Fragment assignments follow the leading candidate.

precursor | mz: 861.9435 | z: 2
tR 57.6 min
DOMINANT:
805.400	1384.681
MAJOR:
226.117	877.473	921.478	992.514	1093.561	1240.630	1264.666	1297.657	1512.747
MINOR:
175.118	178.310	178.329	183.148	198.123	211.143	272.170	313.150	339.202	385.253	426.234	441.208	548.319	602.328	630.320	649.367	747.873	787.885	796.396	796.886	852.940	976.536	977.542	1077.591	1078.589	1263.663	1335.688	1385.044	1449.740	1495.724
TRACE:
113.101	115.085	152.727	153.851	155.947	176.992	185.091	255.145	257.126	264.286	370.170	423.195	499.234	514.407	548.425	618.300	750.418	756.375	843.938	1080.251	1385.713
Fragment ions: 175.118: y(1), 183.148: a(2), 198.123: internal PQ-CO, 211.143: b(2), 226.117: internal PQ, 255.145: y(2)-NH3, 272.170: y(2), 313.150: internal PQS, 339.202: b(3), 370.170: internal PQSG, 385.253: y(3), 426.234: b(4), 548.319: y(4), 602.328: a(6), 630.320: b(6), 649.367: y(5), 747.873: y(14)-H2O 2+, 750.418: y(6), 796.396: y(15)-H2O 2+, 796.886: y(15)-NH3 2+, 805.400: y(15) 2+, 852.940: parent-H2O 2+, 921.478: y(8), 992.514: y(9), 1093.561: y(10), 1240.630: y(11), 1297.657: y(12), 1384.681: y(13), 1495.724: y(14)-NH3, 1512.747: y(14)
Candidate: LPQSGFTAGNTTYLPR
Est. probability: 99%
PTMs: none
Molecular formula: C77H119N21O24
Theoretical neutral mass: 1721.8737 Da
Backbone bonds with an ion: 14 of 15
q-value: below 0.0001
Precursor neutral mass: 1721.872 Da
Stretches of unproven order: G9-N10

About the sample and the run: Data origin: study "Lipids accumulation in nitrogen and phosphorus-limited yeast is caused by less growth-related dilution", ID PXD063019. Species in the dataset: Yarrowia lipolytica and Rhodotorula toruloides. Sample details: strain: IFO0880; material: cells; method: label-free data-dependent acquisition, Orbitrap Fusion Lumos. Digestion: trypsin. The experiment used HCD for fragmentation.